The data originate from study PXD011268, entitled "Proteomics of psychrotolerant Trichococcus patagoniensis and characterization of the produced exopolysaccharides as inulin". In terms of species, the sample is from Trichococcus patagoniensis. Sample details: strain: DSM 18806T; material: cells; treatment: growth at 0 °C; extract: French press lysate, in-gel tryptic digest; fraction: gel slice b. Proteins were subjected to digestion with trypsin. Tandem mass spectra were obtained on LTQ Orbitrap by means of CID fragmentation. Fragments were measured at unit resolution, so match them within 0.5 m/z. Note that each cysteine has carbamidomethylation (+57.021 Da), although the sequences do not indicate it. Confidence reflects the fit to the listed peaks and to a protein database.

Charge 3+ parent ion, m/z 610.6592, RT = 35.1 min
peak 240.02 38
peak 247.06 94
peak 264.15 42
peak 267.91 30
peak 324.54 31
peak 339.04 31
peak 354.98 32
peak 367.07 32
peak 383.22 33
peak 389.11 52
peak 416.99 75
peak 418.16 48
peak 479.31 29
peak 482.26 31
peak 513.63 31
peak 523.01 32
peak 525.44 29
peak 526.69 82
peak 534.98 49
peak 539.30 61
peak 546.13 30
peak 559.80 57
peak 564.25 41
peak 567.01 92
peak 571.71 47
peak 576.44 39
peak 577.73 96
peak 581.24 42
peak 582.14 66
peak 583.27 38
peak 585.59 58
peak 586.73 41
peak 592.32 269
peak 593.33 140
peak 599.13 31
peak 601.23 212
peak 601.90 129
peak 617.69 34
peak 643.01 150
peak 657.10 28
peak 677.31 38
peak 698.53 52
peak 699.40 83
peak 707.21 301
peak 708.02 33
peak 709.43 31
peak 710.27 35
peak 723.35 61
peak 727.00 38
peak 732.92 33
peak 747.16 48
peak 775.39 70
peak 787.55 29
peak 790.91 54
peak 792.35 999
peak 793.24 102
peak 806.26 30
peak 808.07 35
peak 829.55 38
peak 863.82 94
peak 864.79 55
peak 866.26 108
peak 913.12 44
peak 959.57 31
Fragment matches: 247.06: b2, 577.73: y15 3+, 592.32: b11-H2O 2+, 601.23: b11 2+, 643.01: y11 2+, 707.21: y12 2+, 792.35: y14 2+, 829.55: y7, 866.26: y15 2+
Candidates:
1. VFGIENPEDVTANLRR (prob. 90%)
Mods: none | Molecular formula: C79H128N24O26 | Theoretical neutral mass: 1828.9432 Da | Bond coverage: 6 of 15 | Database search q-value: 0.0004 | Neutral mass: 1828.956 Da